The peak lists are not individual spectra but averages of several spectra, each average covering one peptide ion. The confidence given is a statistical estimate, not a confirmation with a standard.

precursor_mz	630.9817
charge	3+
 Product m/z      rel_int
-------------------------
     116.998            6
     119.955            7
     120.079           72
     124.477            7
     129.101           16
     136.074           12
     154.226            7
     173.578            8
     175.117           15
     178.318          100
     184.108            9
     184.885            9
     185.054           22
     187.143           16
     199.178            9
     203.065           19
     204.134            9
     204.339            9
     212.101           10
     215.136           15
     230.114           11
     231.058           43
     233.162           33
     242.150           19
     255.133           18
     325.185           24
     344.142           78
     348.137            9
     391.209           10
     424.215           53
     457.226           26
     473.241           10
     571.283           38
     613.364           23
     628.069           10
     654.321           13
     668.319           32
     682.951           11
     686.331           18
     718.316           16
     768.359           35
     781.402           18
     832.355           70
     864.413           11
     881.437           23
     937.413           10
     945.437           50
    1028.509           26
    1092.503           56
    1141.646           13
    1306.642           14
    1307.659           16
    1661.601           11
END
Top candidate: DDILQTLFLNM(+15.99)FYGGK
Certainty: confident, 99%
Monoisotopic mass: 1889.9233 Da; Order taken from the database: Y13-G14, G15-K16
Peak labels:
m/z 344.142: b3
m/z 120.079: Imm-F
m/z 832.355: y7
m/z 1092.503: y9
m/z 424.215: y4
m/z 945.437: y8
m/z 231.058: b2
m/z 571.283: y5
m/z 768.359: y7-CH4SO
m/z 668.319: b6-H2O
m/z 1028.509: y9-CH4SO
m/z 457.226: b4
m/z 881.437: y8-CH4SO
m/z 242.150: internal-LQ
m/z 203.065: a2
m/z 686.331: b6
m/z 781.402: b7-H2O
m/z 1307.659: y11+i
m/z 187.143: internal-TL-CO
m/z 718.316: y6
m/z 129.101: y1-H2O
m/z 215.136: internal-TL
m/z 1306.642: y11
m/z 654.321: y6-CH4SO
m/z 136.074: Imm-Y
m/z 230.114: internal-QT
m/z 212.101: internal-QT-H2O
m/z 204.134: y2

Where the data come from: Organism of origin: Escherichia coli. The fragmentation method was HCD.